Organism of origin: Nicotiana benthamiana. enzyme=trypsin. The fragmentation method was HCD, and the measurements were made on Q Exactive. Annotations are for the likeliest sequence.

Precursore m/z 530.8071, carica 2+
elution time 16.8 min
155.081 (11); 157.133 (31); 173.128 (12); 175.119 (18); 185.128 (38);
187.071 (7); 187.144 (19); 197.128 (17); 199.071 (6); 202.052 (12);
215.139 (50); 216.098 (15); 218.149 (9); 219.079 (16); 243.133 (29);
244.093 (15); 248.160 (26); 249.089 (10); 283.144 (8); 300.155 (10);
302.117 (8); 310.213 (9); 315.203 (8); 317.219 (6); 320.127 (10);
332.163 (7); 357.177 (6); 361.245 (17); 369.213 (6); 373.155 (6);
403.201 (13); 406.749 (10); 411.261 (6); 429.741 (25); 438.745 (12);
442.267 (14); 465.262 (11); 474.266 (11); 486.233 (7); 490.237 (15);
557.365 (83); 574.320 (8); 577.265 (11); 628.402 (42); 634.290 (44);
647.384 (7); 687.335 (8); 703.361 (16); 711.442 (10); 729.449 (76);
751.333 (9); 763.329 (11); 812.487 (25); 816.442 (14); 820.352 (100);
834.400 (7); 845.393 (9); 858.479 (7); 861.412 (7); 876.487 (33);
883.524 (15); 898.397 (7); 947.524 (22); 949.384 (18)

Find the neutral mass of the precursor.
A neutral mass of 1059.600 Da follows from (m/z − 1.00728) × 2.

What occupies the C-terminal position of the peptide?
Lysine, i.e. K.

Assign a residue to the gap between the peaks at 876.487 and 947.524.
A difference of 71.037 is observed; it matches alanine (A), residue mass 71.037.

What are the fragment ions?
248.16 (y2), 361.25 (y3), 557.37 (y5), 628.40 (y6), 729.45 (y7), 876.49 (y8), 438.75 (y8(2+)), 947.52 (y9), 474.27 (y9(2+)), 185.13 (b2), 332.16 (b3), 711.44 (y7-H2O), 812.49 (y8-CH4SO), 858.48 (y8-H2O), 406.75 (y8-CH4SO(2+)), 429.74 (y8-H2O(2+)), 883.52 (y9-CH4SO), 442.27 (y9-CH4SO(2+)), 465.26 (y9-H2O(2+)), 369.21 (b4-CH4SO), 486.23 (b5-H2O), 157.13 (a2), 302.12 (int(AM(ox)T-H2O)), 310.21 (int(PVI)), 320.13 (int(AM(ox)T)), 411.26 (int(PVIT))

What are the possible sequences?
IAM(ox)TAPVITK
Match confidence: 99%
Apparently also in the isolation window: NELEDAAVAK [z=2] - 218.15 (y2), 244.09 (b2), 317.22 (y3), 357.18 (b3), 574.32 (y6), 703.36 (y7), 816.44 (y8)